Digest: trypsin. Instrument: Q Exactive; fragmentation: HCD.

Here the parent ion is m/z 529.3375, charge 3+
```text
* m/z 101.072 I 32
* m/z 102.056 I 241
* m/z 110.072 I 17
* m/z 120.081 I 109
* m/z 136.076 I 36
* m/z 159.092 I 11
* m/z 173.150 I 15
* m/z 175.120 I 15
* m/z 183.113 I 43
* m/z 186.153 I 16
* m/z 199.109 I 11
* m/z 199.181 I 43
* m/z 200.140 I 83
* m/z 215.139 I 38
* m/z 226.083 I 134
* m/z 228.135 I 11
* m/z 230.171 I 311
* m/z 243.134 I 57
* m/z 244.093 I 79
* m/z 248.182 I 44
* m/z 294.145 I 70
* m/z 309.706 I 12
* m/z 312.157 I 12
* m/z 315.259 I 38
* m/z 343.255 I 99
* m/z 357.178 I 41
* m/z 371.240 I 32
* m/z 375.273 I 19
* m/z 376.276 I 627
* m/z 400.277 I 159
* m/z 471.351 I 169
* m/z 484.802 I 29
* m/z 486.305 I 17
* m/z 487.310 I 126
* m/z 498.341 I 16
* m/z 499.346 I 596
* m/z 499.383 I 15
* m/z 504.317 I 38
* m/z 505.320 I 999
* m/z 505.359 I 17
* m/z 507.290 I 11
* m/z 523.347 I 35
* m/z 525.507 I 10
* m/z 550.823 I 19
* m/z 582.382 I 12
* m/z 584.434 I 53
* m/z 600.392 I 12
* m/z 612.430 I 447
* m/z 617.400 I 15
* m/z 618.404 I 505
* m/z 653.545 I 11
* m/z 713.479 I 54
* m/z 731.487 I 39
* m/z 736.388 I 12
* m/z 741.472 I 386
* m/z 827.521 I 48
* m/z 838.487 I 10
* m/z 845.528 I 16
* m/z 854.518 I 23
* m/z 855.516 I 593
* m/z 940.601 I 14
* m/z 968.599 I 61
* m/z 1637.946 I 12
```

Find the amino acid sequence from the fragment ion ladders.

The precursor sits at m/z 529.3375 with charge 3+, so the neutral mass is 1584.991 Da.

y series, C-terminal residue first, counted from water plus a proton (19.018):
y1 376.276: +357.258 = K(+229.16)
y2 505.320: +129.044 = E
y3 618.404: +113.084 = L/I
y4 731.487: +113.083 = L/I
y5 845.528: +114.041 = N
Final y -> MH+: 740.47 = an unassigned stretch

b ions read from the N-terminal end; the starting point is a proton (1.007):
b1 343.255: +342.248 = L/I with the terminal +229.16
b2 400.277: +57.022 = G
b3 499.346: +99.069 = V
b4 612.430: +113.084 = L/I
b5 741.472: +129.042 = E
b6 855.516: +114.044 = N
b7 968.599: +113.083 = L/I
Gap between the last b ion and the whole peptide (MH+, less water): 599.39 = an unassigned stretch

The spectrum matches (tmt)-IGVIENLLEK(tmt), whose calculated mass is 1584.986 Da. The ladders do not distinguish L from I.

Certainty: firm
Assignments: 505.320 -> y2 | 376.276 -> y1 | 499.346 -> b3 | 855.516 -> b6 | 618.404 -> y3 | 612.430 -> b4 | 741.472 -> b5 | 230.171 -> whole tag | 102.056 -> imm E | 471.351 -> a3 | 400.277 -> b2 | 226.083 -> internal EN-H2O | 487.310 -> y2-H2O | 343.255 -> b1 | 200.140 -> internal NL-CO | 244.093 -> internal EN | 968.599 -> b7 | 243.134 -> internal IE | 713.479 -> y4-H2O | 584.434 -> a4 | 827.521 -> y5-H2O | 357.178 -> internal IEN | 731.487 -> y4 | 215.139 -> internal IE-CO | 315.259 -> a1 | 845.528 -> y5 | 940.601 -> a7 | 309.706 -> y3^2 | 600.392 -> y3-H2O | 228.135 -> internal NL | 838.487 -> b6-NH3